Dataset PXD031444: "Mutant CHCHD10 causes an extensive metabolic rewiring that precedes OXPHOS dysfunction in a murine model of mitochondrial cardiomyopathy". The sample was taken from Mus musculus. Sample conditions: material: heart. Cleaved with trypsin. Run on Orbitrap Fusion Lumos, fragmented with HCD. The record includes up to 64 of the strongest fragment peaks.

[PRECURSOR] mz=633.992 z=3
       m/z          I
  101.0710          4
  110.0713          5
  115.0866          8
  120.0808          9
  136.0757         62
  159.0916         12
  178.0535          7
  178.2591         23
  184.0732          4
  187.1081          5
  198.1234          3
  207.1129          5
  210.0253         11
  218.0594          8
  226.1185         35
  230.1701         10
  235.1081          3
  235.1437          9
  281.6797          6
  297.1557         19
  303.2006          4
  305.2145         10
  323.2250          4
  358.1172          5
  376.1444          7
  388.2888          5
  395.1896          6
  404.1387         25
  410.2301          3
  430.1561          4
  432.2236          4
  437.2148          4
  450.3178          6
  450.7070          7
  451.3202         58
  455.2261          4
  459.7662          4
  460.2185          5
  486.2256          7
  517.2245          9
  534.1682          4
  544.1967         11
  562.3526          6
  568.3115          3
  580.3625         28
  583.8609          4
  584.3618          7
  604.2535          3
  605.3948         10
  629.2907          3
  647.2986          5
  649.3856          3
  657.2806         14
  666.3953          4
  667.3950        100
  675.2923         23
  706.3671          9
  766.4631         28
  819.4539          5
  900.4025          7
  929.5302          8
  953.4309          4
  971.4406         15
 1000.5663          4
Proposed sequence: C[Carbamidomethyl]GWLSAPQAYVSEK[TMTpro] (firm, 99%)
PTMs: carbamidomethylation on C1 and a TMTpro tag on K14
Monoisotopic mass: 1898.9521 Da
Matched intensity: 71%
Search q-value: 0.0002
Precursor neutral mass: 1898.954 Da
Stretches of unproven order: C1-G2, P7-Q8
Fragment annotation: 101.0710 (immonium Q); 136.0757 (immonium Y); 159.0916 (immonium W); 187.1081 (int. VS); 198.1234 (int. PQ-CO); 207.1129 (int. AY-CO); 218.0594 (b2); 226.1185 (int. PQ); 235.1081 (int. AY); 281.6797 (y2-H2O++); 297.1557 (int. APQ); 305.2145 (whole tag); 376.1444 (a3); 404.1387 (b3); 451.3202 (y1); 460.2185 (int. PQAY); 517.2245 (b4); 562.3526 (y2-H2O); 580.3625 (y2); 604.2535 (b5); 647.2986 (a6); 649.3856 (y3-H2O); 657.2806 (b6-H2O); 667.3950 (y3); 675.2923 (b6); 766.4631 (y4); 900.4025 (b8); 929.5302 (y5); 953.4309 (b9-H2O); 971.4406 (b9); 1000.5663 (y6)